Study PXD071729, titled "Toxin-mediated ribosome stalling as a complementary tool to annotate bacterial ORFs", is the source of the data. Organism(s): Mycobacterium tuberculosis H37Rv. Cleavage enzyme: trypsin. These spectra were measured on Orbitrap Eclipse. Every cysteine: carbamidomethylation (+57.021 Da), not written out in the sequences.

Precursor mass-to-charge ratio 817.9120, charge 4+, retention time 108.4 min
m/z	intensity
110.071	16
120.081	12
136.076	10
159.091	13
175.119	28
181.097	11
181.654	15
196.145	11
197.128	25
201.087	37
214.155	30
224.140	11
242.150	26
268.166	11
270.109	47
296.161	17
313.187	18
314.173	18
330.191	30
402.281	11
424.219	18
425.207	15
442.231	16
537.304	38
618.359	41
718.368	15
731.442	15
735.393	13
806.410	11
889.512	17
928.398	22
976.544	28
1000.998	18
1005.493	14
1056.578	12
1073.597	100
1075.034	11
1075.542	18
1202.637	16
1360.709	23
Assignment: QLAELPGDPTVFPGHWYSAEPSASLSEVKR 90%
PTMs: none | Formula: C148H222N38O46 | Bond coverage: 13 of 29 | Protein: Possible glyoxalase II (Hydroxyacylglutathione hydrolase) (GLX II) (Rv0634c, I6Y4A5) | Protein positions: 189-218 | Order not shown by the fragments: Q1-L2, L5-F12, P13-Y17, S18-A19, A23-S24, S26-E27, V28-K29
Assigned peaks: y1 175.119, y3 402.281, y5 618.359, y6 731.442, y8 889.512, y9 976.544, y10 1073.597, y10^2+ 537.304, y11 1202.637, y13 1360.709, y18^2+ 1000.998, b2 242.150, b3 313.187, b4 442.231, y10-NH3 1056.578, b2-H2O 224.140, b3-NH3 296.161, b4-H2O 424.219, b4-NH3 425.207, b8-H2O 806.410, b10-NH3 1005.493, a2 214.155, int(AE) 201.087, int(LPG) 268.166, int(PGD) 270.109, int(LAE) 314.173, imm H 110.071, imm F 120.081, imm Y 136.076, imm W 159.091